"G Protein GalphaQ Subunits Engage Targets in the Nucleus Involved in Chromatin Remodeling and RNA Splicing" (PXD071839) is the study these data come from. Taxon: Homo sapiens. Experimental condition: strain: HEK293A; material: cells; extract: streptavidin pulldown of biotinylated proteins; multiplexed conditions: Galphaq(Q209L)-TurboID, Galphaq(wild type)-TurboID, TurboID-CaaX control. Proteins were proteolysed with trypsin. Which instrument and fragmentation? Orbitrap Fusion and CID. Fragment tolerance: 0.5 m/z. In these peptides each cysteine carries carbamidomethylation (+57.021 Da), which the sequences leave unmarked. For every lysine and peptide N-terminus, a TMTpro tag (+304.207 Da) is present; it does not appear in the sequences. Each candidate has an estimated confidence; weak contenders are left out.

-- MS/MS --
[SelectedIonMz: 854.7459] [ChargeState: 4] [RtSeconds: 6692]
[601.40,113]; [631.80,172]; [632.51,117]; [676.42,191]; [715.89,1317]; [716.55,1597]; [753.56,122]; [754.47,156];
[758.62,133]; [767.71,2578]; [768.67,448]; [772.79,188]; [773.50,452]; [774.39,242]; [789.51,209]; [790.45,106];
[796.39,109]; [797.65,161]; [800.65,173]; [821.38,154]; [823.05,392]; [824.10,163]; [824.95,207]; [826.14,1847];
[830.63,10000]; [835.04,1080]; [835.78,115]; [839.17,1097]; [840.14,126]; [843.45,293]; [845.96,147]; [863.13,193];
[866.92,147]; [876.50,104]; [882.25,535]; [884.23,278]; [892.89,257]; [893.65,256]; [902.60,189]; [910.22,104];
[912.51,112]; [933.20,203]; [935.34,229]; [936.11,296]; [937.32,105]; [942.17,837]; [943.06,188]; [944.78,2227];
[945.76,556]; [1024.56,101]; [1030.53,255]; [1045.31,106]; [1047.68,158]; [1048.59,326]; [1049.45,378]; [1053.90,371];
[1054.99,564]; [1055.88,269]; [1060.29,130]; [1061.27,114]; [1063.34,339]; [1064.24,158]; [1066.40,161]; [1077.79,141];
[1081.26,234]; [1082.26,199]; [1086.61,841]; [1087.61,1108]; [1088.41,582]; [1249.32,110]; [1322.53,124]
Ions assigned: y4 (773.50), y8²⁺ (715.89), y12²⁺ (942.17), y15³⁺ (839.17), b5 (789.51), b7 (1030.53), b9²⁺ (767.71), b13-H3PO4²⁺ (944.78), y4+i (774.39), b5+i (790.45)
Best hit: SLGNILQAKPTSS(ph)PAKGPPQK [85%]; else SLGNILQAKPTS(ph)SPAKGPPQK [10%]
The peaks do not settle the modification site.
Formula: C125[13C]28H260N31[15N]8O44P; Mass error: -5.9 ppm; Cleavages seen: 6 of 20; Taxon: Homo sapiens; Neutral mass: 3414.954 Da